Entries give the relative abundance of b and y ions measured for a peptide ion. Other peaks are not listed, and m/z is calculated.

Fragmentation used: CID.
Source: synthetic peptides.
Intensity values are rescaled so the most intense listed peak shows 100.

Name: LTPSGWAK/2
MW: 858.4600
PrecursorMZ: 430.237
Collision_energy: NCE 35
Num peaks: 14
147.113 1 y1
215.139 41 b2
218.150 1 y2
312.192 1 b3
323.171 92 y6^2
373.695 1 y7^2
399.224 1 b4
456.245 1 b5
461.251 1 y4
548.283 1 y5
642.325 1 b6
645.336 100 y6
713.362 1 b7
746.383 1 y7

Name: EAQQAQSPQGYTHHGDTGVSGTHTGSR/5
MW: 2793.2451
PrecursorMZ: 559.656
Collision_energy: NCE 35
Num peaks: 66
175.119 1 y1
186.431 1 y5^3
201.087 1 b2
239.121 2 y7^3
262.151 1 y2
268.132 1 y8^3
279.143 1 y5^2
301.154 1 y9^3
319.172 1 y3
320.162 1 y10^3
329.146 2 b3
353.844 1 y11^3
358.178 1 y7^2
392.186 1 y12^3
401.694 1 y8^2
411.194 1 y13^3
420.220 3 y4
451.228 1 y9^2
456.880 5 y14^3
457.204 5 b4
479.739 1 y10^2
521.903 2 b14^3
528.241 4 b5
530.263 4 y11^2
587.776 2 y12^2
590.603 2 y17^3
609.610 20 y18^3
612.935 100 b17^3
616.287 3 y13^2
631.942 3 b18^3
652.297 3 y19^3
656.300 3 b6
658.327 1 y6
664.965 1 b19^3
684.647 44 y20^3
684.816 44 y14^2
693.975 1 b20^3
712.982 1 b21^3
713.658 24 y21^3
713.821 24 b13^2
715.348 1 y7
743.332 3 b7
753.346 1 y15^2
756.344 2 y22^3
780.023 1 y23^3
782.350 1 b14^2
792.351 1 b23^3
802.380 1 y8
803.869 1 y16^2
822.710 1 y24^3
840.385 1 b8
865.396 1 y25^3
868.375 1 b16^2
885.401 1 y17^2
901.449 1 y9
913.912 1 y18^2
958.470 1 y10
977.941 1 y19^2
1025.465 1 b10
1026.468 1 y20^2
1059.518 1 y11
1169.531 1 y23^2
1231.566 1 y13
1233.561 1 y24^2
1310.574 1 b26^2
1368.625 1 y14

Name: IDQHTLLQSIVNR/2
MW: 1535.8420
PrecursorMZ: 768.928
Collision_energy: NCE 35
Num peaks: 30
229.118 1 b2
289.162 10 y2
357.177 6 b3
388.230 23 y3
411.229 13 b7^2
415.248 1 y7^2
494.236 41 b4
501.314 15 y4
518.775 1 b9^2
522.314 7 y9^2
575.317 5 b10^2
588.346 68 y5
590.844 39 y10^2
595.283 44 b5
654.873 78 y11^2
708.367 55 b6
712.386 34 y12^2
716.405 94 y6
821.452 39 b7
829.489 98 y7
942.573 96 y8
949.510 36 b8
1036.542 8 b9
1043.621 100 y9
1149.626 8 b10
1180.680 28 y10
1248.695 10 b11
1308.738 1 y11
1362.738 9 b12
1423.765 1 y12

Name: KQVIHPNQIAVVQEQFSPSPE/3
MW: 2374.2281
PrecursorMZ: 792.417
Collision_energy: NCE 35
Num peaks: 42
235.160 1 b4^2
245.113 15 y2
257.161 1 b2
332.145 2 y3
352.216 1 b6^2
356.229 1 b3
409.238 2 b7^2
429.198 10 y4
469.313 3 b4
473.267 2 b8^2
516.230 10 y5
529.809 8 b9^2
565.327 13 b10^2
606.372 7 b5
614.862 42 b11^2
663.298 14 y6
664.396 26 b12^2
703.425 4 b6
728.425 27 b13^2
817.468 5 b7
856.976 4 b15^2
920.400 6 y8
930.510 34 b16^2
945.526 7 b8
953.968 3 y17^2
974.026 49 b17^2
1010.510 8 y18^2
1022.552 9 b18^2
1048.458 12 y9
1060.045 9 y19^2
1066.068 100 b19^2
1114.595 20 b20^2
1124.074 30 y20^2
1129.648 6 b10
1147.527 12 y10
1228.716 3 b11
1246.595 3 y11
1317.632 1 y12
1327.784 2 b12
1430.716 1 y13
1455.843 2 b13
1584.886 1 b14

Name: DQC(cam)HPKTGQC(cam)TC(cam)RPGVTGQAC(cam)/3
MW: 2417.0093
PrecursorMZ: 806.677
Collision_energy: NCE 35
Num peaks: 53
244.093 1 b2
250.086 6 y2
271.095 1 b4^2
378.144 1 y3
404.123 3 b3
434.193 1 b7^2
435.166 2 y4
473.232 1 y9^2
526.733 1 b9^2
536.213 7 y5
541.182 9 b4
553.247 1 y10^2
603.771 1 y11^2
606.748 1 b10^2
635.282 1 y6
638.235 1 b5
657.272 1 b11^2
683.787 1 y12^2
692.303 1 y7
737.287 1 b12^2
747.816 70 y13^2
766.330 4 b6
776.327 3 y14^2
789.356 13 y8
815.338 19 b13^2
826.851 1 y15^2
863.864 1 b14^2
867.378 1 b7
890.898 3 y16^2
892.375 2 b15^2
924.399 1 b8
939.424 36 y17^2
941.909 48 b16^2
945.457 3 y9
992.433 16 b17^2
1007.954 10 y18^2
1020.943 13 b18^2
1052.458 2 b9
1084.973 76 b19^2
1087.969 5 y19^2
1105.488 3 y10
1120.491 100 b20^2
1206.535 2 y11
1212.488 1 b10
1313.536 1 b11
1366.566 1 y12
1473.567 1 b12
1494.625 1 y13
1551.646 1 y14
1629.668 1 b13
1652.694 1 y15
1780.789 1 y16
1877.842 1 y17

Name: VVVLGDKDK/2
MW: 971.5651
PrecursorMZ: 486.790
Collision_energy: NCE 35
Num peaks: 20
147.113 3 y1
199.144 40 b2
253.134 7 y4^2
262.140 4 y2
298.213 34 b3
356.224 1 b7^2
387.721 46 y7^2
390.235 18 y3
411.297 8 b4
413.737 1 b8^2
437.256 13 y8^2
468.318 2 b5
505.262 4 y4
562.283 64 y5
583.345 11 b6
675.367 49 y6
711.440 1 b7
774.436 100 y7
826.467 13 b8
873.504 2 y8